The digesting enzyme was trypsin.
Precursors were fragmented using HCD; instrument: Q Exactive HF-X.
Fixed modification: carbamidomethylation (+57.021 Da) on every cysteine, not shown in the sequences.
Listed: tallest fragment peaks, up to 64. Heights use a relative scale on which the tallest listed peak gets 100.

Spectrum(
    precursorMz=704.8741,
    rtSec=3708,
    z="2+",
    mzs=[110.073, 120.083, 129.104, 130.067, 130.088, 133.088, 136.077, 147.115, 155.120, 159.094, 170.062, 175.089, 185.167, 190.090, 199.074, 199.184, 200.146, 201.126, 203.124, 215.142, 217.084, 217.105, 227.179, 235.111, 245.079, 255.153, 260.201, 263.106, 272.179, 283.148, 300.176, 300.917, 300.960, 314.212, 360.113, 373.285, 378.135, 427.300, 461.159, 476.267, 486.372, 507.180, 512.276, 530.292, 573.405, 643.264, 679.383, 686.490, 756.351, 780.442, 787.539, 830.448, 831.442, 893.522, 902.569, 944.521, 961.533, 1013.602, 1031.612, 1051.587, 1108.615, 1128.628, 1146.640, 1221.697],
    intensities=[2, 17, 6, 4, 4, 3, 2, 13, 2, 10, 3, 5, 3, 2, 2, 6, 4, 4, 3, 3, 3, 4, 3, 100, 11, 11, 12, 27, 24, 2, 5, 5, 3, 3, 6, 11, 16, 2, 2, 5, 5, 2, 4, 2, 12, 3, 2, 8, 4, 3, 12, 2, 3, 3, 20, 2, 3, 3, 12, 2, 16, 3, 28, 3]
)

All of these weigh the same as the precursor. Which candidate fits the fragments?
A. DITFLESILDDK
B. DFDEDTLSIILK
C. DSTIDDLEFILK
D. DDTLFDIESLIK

Best fit: B

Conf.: secure, 99%
Ion assignments: 120.083 imm. F | 129.104 y1-H2O | 130.088 y1-NH3 | 147.115 y1 | 199.074 internal DT-H2O | 199.184 internal II-CO | 201.126 internal LS | 215.142 internal TL | 217.084 internal DT | 227.179 internal II | 235.111 a2 | 245.079 internal DE | 260.201 y2 | 263.106 b2 | 314.212 internal LSI | 373.285 y3 | 378.135 b3 | 427.300 internal LSII | 461.159 internal DEDT | 486.372 y4 | 507.180 b4 | 573.405 y5 | 686.490 y6 | 787.539 y7 | 902.569 y8 | 1013.602 y9-H2O | 1031.612 y9 | 1128.628 y10-H2O | 1146.640 y10
Probably mixed in: WLGGTLTNFGTIK, 2+, precursor 704.40. Ions: 300.176 b2 | 679.383 y6 | 893.522 y8 | 1051.587 y10 | 1108.615 y11 | 1221.697 y12